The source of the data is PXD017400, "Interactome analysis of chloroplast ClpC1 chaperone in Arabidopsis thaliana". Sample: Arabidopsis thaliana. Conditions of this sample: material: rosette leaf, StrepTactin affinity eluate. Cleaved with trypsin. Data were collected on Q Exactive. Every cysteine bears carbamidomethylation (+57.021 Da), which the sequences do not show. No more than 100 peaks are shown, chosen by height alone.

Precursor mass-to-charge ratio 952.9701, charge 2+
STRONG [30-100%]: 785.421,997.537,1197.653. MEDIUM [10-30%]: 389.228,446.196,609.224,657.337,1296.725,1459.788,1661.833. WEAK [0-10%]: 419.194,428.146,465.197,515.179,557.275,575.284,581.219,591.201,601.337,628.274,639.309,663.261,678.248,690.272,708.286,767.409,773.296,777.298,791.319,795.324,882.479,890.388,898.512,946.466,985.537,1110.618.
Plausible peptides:
1) DQSDYVSIPIEGPYKPP (0.90)
Modifications: none
Molecular formula: C87H129N19O29
Monoisotopic mass: 1903.9204 Da
Error: +2.8 ppm
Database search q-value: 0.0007
Cleavage: one end was not made by the enzyme
Stretches of unproven order: D1-Q2, S3-D4, P9-G12, P13-P17
Peaks accounted for: b4-H2O (428.146), int(SDYV) (465.197), a5 (581.219), b5-H2O (591.201), y5 (601.337), b5 (609.224), b6-H2O (690.272), b6 (708.286), b7 (795.324), y8-H2O (882.479), b8-H2O (890.388), y9 (997.537), y10 (1110.618), y11 (1197.653), y12 (1296.725), y13 (1459.788), y15 (1661.833)